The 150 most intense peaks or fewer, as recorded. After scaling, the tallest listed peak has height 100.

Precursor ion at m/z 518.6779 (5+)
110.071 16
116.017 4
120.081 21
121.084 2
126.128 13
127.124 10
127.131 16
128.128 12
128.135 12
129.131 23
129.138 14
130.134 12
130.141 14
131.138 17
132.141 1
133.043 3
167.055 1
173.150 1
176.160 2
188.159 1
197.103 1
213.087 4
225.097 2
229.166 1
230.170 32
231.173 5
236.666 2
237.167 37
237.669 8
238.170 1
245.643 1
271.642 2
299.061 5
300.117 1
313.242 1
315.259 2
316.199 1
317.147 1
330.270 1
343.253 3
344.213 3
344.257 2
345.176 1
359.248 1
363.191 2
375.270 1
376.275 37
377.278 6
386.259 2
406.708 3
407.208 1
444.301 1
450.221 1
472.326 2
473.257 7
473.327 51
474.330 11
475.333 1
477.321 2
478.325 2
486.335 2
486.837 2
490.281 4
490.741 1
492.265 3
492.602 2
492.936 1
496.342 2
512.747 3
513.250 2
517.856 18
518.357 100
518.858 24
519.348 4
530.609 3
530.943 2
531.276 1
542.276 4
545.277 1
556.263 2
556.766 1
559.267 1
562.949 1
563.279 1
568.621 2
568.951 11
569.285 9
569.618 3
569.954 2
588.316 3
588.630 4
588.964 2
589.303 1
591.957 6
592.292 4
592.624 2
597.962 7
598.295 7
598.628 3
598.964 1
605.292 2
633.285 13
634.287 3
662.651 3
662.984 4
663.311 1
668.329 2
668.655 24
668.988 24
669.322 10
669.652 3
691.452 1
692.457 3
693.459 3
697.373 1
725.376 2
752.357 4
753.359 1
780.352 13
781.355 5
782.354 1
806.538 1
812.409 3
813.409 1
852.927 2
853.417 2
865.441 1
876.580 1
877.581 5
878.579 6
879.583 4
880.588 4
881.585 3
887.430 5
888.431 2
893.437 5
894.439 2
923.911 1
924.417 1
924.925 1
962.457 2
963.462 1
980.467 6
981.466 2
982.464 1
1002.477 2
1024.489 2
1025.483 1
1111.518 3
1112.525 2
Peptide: [+229.1629]-NEC[+57.0215]FLSHK[+229.1629]DDSPDLPK[+229.1629] - 0.99
Chemical formula: C105[13C]12H184N25[15N]3O35S
Calculated mass: 2588.3513 Da
Precursor error: +0.7 ppm
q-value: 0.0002
Taxon: Bos taurus
Residues the ladder does not order: P12-D13
Explained peaks: 110.07 immonium H | 120.08 immonium F | 121.08 immonium F 13C | 126.13 reporter | 127.12 reporter | 127.13 reporter | 128.13 reporter | 128.14 reporter | 129.13 reporter | 129.14 reporter | 130.13 reporter | 130.14 reporter | 131.14 reporter | 132.14 reporter 13C | 133.04 immonium C(cam) | 197.10 int SH-CO | 213.09 int PD | 225.10 int SH | 230.17 whole tag | 231.17 whole tag 13C | 237.17 y2++ | 237.67 y2++ 13C | 238.17 y2++ 13C2 | 300.12 int DSP | 344.21 b1+ | 359.25 y1-NH3+ | 376.28 y1+ | 377.28 y1+ 13C | 473.26 b2+ | 473.33 y2+ | 474.33 y2+ 13C | 475.33 y2+ 13C2 | 492.27 b8+++ | 492.60 b8+++ 13C | 492.94 b8+++ 13C2 | 530.61 b9+++ | 530.94 b9+++ 13C | 531.28 b9+++ 13C2 | 559.27 b7++ | 568.95 b10+++ | 569.29 b10+++ 13C | 569.62 b10+++ 13C2 | 569.95 b10+++ 13C3 | 588.32 int K[+229.1629]DD | 597.96 b11+++ | 598.30 b11+++ 13C | 598.63 b11+++ 13C2 | 598.96 b11+++ 13C3 | 605.29 a3+ | 633.29 b3+ | 634.29 b3+ 13C | 668.66 b13+++ | 668.99 b13+++ 13C | 669.32 b13+++ 13C2 | 669.65 b13+++ 13C3 | 725.38 int HK[+229.1629]DD | 752.36 a4+ | 753.36 a4+ 13C | 780.35 b4+ | 781.36 b4+ 13C | 782.35 b4+ 13C2 | 852.93 b10++ | 865.44 a5+ | 887.43 b11-H2O++ | 893.44 b5+ | 894.44 b5+ 13C | 962.46 b6-H2O+ | 963.46 b6-H2O+ 13C | 980.47 b6+ | 981.47 b6+ 13C | 982.46 b6+ 13C2 | 1002.48 b13++

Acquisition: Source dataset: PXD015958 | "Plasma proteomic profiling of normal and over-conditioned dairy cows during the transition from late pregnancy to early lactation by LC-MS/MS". The biological source of the sample is Bos taurus. Sample conditions: strain: Holstein; material: blood plasma. The digestion used trypsin. Instrument: Q Exactive Plus.